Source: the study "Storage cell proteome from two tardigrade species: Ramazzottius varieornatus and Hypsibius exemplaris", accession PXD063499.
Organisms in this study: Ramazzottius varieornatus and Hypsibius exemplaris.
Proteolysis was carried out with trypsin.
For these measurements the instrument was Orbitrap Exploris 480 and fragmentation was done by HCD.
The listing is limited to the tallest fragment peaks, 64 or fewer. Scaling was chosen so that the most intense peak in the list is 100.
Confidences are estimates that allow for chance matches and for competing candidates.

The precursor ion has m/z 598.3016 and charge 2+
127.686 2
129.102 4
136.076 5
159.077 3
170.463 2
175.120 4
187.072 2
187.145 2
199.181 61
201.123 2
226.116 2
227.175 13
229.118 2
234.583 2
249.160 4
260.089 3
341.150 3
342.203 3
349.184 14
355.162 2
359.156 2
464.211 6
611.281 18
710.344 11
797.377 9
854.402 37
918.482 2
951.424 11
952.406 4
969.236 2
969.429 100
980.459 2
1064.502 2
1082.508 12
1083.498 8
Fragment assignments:
  175.120 y1 +R
  349.184 y3 +SS
  464.211 y4 +D
  611.281 y5 +F
  710.344 y6 +V
  797.377 y7 +S
  854.402 y8 +G
  969.429 y9 +D
  1082.508 y10 +L
  227.175 b2 +LL
  342.203 b3 +D
  951.424 y9-H2O
  952.406 y9-NH3
  1064.502 y10-H2O
  199.181 a2
  201.123 int(LD-CO)
  229.118 int(LD)
  260.089 int(DGS)
  359.156 int(DGSV)
Plausible peptides:
- LLDGSVFDSSR (confident)
Mass error: +0.5 ppm
Intensity explained: 87%
Bonds covered: 9 of 10